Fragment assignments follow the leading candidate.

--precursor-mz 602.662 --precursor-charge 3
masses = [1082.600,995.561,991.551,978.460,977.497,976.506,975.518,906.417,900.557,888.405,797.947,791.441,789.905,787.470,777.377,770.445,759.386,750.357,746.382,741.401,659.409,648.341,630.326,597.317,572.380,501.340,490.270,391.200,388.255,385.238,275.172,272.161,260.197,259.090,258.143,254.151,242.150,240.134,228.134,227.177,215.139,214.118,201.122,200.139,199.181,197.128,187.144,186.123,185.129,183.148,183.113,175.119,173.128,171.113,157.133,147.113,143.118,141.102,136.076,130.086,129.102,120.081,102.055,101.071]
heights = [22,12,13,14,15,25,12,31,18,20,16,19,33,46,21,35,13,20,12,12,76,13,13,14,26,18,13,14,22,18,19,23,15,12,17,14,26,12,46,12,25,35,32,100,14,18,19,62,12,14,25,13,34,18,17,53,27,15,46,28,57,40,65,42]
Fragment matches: 101.071 is a1; 102.055 is imm E; 129.102 is y1-H2O; 130.086 is y1-NH3; 136.076 is imm Y; 147.113 is y1; 157.133 is int. AL-CO; 185.129 is int. AL; 199.181 is int. LL-CO; 200.139 is a2; 227.177 is int. LL; 228.134 is b2; 242.150 is int. LQ; 254.151 is int. SAL-H2O; 258.143 is y2-NH3; 259.090 is int. EE; 272.161 is int. SAL; 275.172 is y2; 385.238 is y7-H2O++; 388.255 is y3; 391.200 is b3; 490.270 is b4; 501.340 is y4; 572.380 is y5; 630.326 is b6-H2O; 648.341 is b6; 659.409 is y6; 770.445 is y7-NH3; 777.377 is b7; 787.470 is y7; 888.405 is b8-H2O; 900.557 is y8; 906.417 is b8
What it could be:
1. QVYVSAEELQSALLQK (prob. 0.90)
2. QVYVSAEEIQSALLQK (prob. 0.10)
PTMs: none
Calculated monoisotopic mass: 1804.9571 Da
Matched intensity: 60%
Stretches of unproven order: Q1-V2, S5-A6

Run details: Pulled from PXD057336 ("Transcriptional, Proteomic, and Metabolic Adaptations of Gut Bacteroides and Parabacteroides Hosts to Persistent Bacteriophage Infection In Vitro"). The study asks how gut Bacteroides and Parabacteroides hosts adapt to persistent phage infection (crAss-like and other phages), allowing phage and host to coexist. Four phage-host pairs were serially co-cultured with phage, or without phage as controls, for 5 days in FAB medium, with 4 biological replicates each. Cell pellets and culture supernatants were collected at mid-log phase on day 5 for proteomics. Digest: trypsin. Instrument: Orbitrap Exploris 480, HCD.